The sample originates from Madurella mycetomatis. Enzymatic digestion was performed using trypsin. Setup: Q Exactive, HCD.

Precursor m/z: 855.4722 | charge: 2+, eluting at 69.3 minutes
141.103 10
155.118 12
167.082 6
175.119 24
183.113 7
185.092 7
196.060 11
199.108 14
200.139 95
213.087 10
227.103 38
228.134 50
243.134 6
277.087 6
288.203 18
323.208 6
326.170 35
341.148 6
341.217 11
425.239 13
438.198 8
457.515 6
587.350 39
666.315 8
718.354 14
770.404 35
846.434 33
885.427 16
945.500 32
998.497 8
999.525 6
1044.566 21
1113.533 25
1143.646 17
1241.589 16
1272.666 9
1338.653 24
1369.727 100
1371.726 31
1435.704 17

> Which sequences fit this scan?
- NIIPEVVVGSDAVELR	0.99

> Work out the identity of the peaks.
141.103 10 n/a
155.118 12 n/a
167.082 6 n/a
175.119 24 y1
183.113 7 n/a
185.092 7 n/a
196.060 11 n/a
199.108 14 PE-CO internal
200.139 95 a2
213.087 10 n/a
227.103 38 PE internal
228.134 50 b2
243.134 6 EL internal
277.087 6 n/a
288.203 18 y2
323.208 6 b3-H2O
326.170 35 PEV internal
341.148 6 n/a
341.217 11 b3
425.239 13 PEVV internal
438.198 8 n/a
457.515 6 n/a
587.350 39 y5
666.315 8 n/a
718.354 14 n/a
770.404 35 n/a
846.434 33 y8
885.427 16 n/a
945.500 32 y9
998.497 8 n/a
999.525 6 n/a
1044.566 21 y10
1113.533 25 n/a
1143.646 17 y11
1241.589 16 n/a
1272.666 9 y12
1338.653 24 n/a
1369.727 100 y13
1371.726 31 n/a
1435.704 17 n/a